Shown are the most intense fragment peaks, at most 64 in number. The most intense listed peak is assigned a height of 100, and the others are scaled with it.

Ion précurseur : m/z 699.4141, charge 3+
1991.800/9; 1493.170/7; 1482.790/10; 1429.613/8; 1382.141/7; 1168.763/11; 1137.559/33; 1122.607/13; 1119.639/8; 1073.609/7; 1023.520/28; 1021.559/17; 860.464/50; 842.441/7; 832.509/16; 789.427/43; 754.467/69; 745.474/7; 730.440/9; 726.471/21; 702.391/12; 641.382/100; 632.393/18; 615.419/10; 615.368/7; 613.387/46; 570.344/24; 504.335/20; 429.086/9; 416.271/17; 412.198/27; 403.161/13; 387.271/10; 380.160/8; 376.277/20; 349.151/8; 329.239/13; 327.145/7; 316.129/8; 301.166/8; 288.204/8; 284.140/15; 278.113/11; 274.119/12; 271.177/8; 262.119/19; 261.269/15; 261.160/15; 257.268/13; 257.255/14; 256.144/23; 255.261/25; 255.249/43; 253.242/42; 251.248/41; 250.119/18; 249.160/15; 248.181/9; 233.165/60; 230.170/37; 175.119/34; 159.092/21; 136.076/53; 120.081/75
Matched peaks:
- 376.277: y1+ +K(tmt)
- 504.335: y2+ +Q
- 632.393: y3+ +Q
- 745.474: y4+ +L
- 832.509: y5+ +S
- 329.239: b1+ +(tmt)-V
- 416.271: b2+ +S
- 570.344: b4+ +PG
- 641.382: b5+ +A
- 754.467: b6+ +I
- 615.368: y3-NH3+
- 613.387: a5+
- 726.471: a6+
- 412.198: internal PWQ
- 159.092: imm W
- 230.170: whole tag
Best candidate: (tmt)-VSPGAIPWQVSLQQK(tmt) (very strong)
Elemental formula: C91[13C]8H160N22[15N]2O25
Error: +0.4 ppm
Explained intensity: 33%
Backbone bonds with an ion: 10 of 14
Source protein: trypsin (A0A3Q2EB49)
Residues: 404-418
Species: Cyprinodon variegatus

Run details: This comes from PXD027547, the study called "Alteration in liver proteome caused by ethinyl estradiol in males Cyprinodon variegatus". Sample species: Cyprinodon variegatus. The sample: run type: fraction series; material: liver; sex: male; TMT mix: 5 ethinyl estradiol 100 ng/L pools and 5 solvent control (DMSO) pools; time: 7 days exposure. The digesting enzyme was trypsin. Mass spectrometer: LTQ Orbitrap Elite.